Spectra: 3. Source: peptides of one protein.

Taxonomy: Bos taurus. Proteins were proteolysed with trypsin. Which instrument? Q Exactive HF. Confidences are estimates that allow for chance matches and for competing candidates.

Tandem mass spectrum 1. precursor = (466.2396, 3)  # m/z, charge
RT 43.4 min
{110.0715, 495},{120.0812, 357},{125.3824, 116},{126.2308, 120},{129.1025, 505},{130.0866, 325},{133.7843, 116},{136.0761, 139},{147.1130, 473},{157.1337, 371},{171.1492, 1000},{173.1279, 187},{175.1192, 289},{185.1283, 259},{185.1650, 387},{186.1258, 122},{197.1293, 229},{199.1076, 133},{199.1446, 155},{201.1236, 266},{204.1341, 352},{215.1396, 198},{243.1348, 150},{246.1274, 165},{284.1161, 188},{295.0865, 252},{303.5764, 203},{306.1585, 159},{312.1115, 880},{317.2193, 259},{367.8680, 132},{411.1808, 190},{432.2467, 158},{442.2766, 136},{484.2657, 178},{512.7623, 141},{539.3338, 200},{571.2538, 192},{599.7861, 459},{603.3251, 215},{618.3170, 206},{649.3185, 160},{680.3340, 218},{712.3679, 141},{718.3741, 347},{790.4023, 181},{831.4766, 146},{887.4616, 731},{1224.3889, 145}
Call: VVC[Propionamide]HPTAWDLGK
Confidence: secure, 99%
Explained peaks:
110.0715 → imm. H
129.1025 → y1-H2O+
130.0866 → y1-NH3+
147.1130 → y1+
171.1492 → a2+
199.1446 → b2+
204.1341 → y2+
317.2193 → y3+
411.1808 → int(VC[Propionamide]H)
432.2467 → y4+
512.7623 → y9++
571.2538 → int(PTAWD)
599.7861 → y10++
618.3170 → y5+
649.3185 → y11++
790.4023 → y7+
887.4616 → y8+

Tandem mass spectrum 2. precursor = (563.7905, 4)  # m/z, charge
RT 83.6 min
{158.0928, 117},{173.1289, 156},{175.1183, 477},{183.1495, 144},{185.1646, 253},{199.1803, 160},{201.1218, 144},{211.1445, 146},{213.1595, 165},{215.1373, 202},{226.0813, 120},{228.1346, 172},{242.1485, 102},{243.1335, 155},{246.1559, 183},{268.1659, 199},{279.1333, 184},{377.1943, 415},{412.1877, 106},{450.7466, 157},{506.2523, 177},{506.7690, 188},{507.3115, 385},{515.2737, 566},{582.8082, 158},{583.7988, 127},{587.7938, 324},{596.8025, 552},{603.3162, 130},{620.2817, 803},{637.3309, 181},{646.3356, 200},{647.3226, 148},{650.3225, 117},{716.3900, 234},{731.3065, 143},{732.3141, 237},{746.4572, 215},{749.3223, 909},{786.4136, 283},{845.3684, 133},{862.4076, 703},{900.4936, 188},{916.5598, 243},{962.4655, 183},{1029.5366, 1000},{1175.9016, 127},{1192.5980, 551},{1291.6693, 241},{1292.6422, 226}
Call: QLRPLYEEYVVLENEMAR
Confidence: secure, 99%
Explained peaks:
158.0928 → y1-NH3+
175.1183 → y1+
183.1495 → int(PL-CO)
185.1646 → int(VL-CO)
211.1445 → int(PL)
213.1595 → int(VL)
215.1373 → int(LE-CO)
242.1485 → b2+
243.1335 → int(LE)
246.1559 → y2+
377.1943 → y3+
450.7466 → b7++
515.2737 → b8++
587.7938 → b9-H2O++
596.8025 → b9++
620.2817 → y5+
637.3309 → b10-H2O++
646.3356 → b10++
731.3065 → y6-H2O+
749.3223 → y6+
862.4076 → y7+
900.4936 → b7+
1029.5366 → b8+
1192.5980 → b9+
1291.6693 → b10+

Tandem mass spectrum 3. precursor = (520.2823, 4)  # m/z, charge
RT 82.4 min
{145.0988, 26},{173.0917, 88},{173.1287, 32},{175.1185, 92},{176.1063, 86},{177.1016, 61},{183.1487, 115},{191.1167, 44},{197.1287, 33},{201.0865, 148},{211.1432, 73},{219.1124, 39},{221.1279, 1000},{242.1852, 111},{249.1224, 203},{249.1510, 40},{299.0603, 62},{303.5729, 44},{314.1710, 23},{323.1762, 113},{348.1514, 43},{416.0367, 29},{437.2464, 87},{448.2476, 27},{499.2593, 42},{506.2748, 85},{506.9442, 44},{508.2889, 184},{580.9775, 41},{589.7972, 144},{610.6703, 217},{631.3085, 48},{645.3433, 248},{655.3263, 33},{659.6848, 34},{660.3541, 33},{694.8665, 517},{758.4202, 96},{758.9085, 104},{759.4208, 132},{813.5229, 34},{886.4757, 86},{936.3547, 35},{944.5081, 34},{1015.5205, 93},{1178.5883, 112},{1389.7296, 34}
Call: TFAEIKPLYEQLHAYVR
Confidence: secure, 99%
Explained peaks:
173.0917 → int(AE-CO)
175.1185 → y1+
183.1487 → int(PL-CO)
191.1167 → int(FA-CO)
201.0865 → int(AE)
211.1432 → int(PL)
219.1124 → int(FA)
221.1279 → a2+
242.1852 → int(IK)
249.1224 → b2+
314.1710 → int(AEI)
323.1762 → y5++
348.1514 → int(FAE)
437.2464 → y3+
499.2593 → y8-H2O++
506.2748 → y12+++
508.2889 → y4+
589.7972 → y9++
610.6703 → y15+++
631.3085 → int(PLYEQ)
645.3433 → y5+
659.6848 → y16+++
694.8665 → y11++
758.4202 → y6+
758.9085 → y12++
886.4757 → y7+
1015.5205 → y8+
1178.5883 → y9+

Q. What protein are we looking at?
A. Angiotensin-converting enzyme 2 (ACE2, Q58DD0).

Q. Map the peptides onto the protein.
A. QLRPLYEEYVVLENEMAR (174-191), TFAEIKPLYEQLHAYVR (228-244), VVCHPTAWDLGK (341-352).

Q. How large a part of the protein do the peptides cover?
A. In residues: 47 of 804, or 6%.